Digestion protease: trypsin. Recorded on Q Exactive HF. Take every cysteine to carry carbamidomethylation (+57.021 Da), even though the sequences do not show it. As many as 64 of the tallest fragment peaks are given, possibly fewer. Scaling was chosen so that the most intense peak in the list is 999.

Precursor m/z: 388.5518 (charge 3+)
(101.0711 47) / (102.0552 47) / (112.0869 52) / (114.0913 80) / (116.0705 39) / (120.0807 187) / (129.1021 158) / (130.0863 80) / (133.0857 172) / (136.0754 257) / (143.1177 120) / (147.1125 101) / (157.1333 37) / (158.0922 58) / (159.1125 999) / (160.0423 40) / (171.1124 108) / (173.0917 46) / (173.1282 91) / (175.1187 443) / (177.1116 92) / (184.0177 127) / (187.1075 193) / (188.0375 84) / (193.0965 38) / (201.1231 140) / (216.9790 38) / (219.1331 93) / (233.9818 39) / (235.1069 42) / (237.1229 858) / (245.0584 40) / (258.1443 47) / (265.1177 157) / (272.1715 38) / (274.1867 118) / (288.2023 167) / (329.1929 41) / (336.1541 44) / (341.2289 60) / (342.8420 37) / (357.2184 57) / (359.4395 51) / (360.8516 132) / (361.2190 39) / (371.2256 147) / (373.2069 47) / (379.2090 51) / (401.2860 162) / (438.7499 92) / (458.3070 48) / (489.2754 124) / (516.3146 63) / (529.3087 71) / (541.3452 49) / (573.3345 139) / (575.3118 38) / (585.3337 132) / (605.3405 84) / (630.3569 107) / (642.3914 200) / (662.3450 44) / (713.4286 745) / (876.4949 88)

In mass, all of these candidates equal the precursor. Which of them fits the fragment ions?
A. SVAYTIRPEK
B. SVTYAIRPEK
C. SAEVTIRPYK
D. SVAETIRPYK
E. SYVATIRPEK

B, SVTYAIRPEK. Number of matched b and y ions: 7 for A, 10 for B, 2 for C, 5 for D and 5 for E.

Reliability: confident
Matched peaks: 147.1125 (y1), 373.2069 (y3), 529.3087 (y4), 642.3914 (y5), 713.4286 (y6), 357.2184 (y6^2), 876.4949 (y7), 438.7499 (y7^2), 489.2754 (y8^2), 187.1075 (b2), 129.1021 (y1-18), 130.0863 (y1-17), 258.1443 (y2-18), 159.1125 (a2), 336.1541 (internal-TYA), 341.2289 (internal-AIR), 102.0552 (immonium E), 112.0869 (immonium R-17), 136.0754 (immonium Y)